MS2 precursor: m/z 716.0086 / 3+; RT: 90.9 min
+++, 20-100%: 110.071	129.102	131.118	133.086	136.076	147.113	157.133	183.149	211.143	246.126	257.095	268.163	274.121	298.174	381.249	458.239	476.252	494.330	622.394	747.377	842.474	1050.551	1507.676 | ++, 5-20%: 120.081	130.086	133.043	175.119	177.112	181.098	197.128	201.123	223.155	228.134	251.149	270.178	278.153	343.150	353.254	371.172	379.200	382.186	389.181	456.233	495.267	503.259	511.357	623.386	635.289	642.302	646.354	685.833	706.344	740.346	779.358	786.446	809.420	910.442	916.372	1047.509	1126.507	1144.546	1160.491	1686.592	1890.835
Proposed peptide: IC(cam)PLSGSEASPHYPFHISF, 90%
Elemental formula: C99H140N24O28S | Calculated monoisotopic mass: 2144.9990 Da | Precursor error: +2.3 ppm | Backbone bonds with an ion: 7 of 18 | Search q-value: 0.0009 | Protein's organism: Apis mellifera | Measured neutral mass: 2145.004 Da | Residues the ladder does not order: I1-C2, L4-S10, P14-F15, H16-F19
Interpreted peaks:
110.071	immonium H
120.081	immonium F
133.043	immonium C(cam)
136.076	immonium Y
246.126	a2
274.121	b2
371.172	b3
503.259	y4
747.377	y6
779.358	y14-H2O++
910.442	y7
1047.509	y8
1144.546	y9

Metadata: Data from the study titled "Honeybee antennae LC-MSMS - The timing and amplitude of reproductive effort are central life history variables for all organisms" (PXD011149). Sample species: Apis mellifera. enzyme=trypsin. Instrument of acquisition: Q Exactive.